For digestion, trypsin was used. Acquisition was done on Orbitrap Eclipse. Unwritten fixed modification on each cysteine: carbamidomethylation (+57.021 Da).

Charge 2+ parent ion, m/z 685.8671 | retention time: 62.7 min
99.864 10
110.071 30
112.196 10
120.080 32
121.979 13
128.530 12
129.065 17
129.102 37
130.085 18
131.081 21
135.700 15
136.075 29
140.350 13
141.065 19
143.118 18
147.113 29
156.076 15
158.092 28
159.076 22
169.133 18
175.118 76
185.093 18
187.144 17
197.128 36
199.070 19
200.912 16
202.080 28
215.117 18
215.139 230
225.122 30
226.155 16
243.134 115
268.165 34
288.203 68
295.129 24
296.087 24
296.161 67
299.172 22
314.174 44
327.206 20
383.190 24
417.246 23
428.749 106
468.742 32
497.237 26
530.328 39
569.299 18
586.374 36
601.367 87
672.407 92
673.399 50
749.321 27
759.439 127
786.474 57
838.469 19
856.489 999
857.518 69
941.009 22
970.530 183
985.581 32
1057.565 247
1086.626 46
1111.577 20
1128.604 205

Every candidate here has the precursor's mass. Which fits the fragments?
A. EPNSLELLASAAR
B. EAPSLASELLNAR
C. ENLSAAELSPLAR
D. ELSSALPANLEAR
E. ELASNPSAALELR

(E)
Matches among the b and y ions: 1 for A, 3 for B, 3 for C, 3 for D and 14 for E.

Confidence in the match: almost certain, 99%
Ions assigned:
  175.118 y1
  288.203 y2
  417.246 y3
  530.328 y4
  601.367 y5
  672.407 y6
  759.439 y7
  856.489 y8
  428.749 y8^2+
  970.530 y9
  1057.565 y10
  1128.604 y11
  243.134 b2
  314.174 b3
  158.092 y1-17
  838.469 y8-18
  1111.577 y11-17
  225.122 b2-18
  296.161 b3-18
  383.190 b4-18
  497.237 b5-18
  215.139 a2
  131.081 internal-AS-28
  141.065 internal-AS-18
  159.076 internal-AS
  185.093 internal-PS
  202.080 internal-SN